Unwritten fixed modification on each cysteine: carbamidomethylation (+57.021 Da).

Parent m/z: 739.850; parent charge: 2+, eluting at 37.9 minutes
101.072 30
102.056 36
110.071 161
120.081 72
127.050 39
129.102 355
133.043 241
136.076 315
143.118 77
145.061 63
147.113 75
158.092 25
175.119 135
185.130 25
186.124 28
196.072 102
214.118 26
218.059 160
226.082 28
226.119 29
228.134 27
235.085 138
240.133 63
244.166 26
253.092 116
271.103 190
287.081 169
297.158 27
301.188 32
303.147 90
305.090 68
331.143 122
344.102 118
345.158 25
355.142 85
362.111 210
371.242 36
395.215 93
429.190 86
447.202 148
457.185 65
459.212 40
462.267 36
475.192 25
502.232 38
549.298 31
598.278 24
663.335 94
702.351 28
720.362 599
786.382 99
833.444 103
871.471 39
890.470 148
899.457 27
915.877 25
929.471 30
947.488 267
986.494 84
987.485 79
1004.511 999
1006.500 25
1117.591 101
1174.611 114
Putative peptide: GSCGIGGGIGGGSSRIS
Match probability: 90%
Modified residues: only the fixed ones | Elemental formula: C57H99N21O23S | Monoisotopic mass: 1477.6943 Da | Explained intensity: 59% | Observed mass: 1477.685 Da | Order not shown by the fragments: G1-S2, S14-S17
Annotated peaks:
b2-H2O	127.050
C(cam) immonium	133.043
b2	145.061
CG internal	218.059
GIG internal	228.134
b3-H2O	287.081
b3	305.090
CGI internal	331.143
b4-H2O	344.102
b4	362.111
a5	447.202
b5-H2O	457.185
y4	462.267
b5	475.192
y5	549.298
y7	663.335
y8-H2O	702.351
y8	720.362
y9	833.444
y10	890.470
y11-H2O	929.471
y11	947.488
y12-H2O	986.494
y12-NH3	987.485
y12	1004.511
y13	1117.591
y14	1174.611

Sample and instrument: The sample is from Homo sapiens. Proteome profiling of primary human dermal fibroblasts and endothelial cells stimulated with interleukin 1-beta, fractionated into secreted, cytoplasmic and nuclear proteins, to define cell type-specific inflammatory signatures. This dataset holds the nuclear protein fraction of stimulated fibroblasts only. Experimental condition: material: fibroblast cells; treatment: interleukin 1-beta; extract: nuclear protein fraction; method: data-dependent LC-MS/MS, Q Exactive, label-free. Peptides were fragmented with HCD.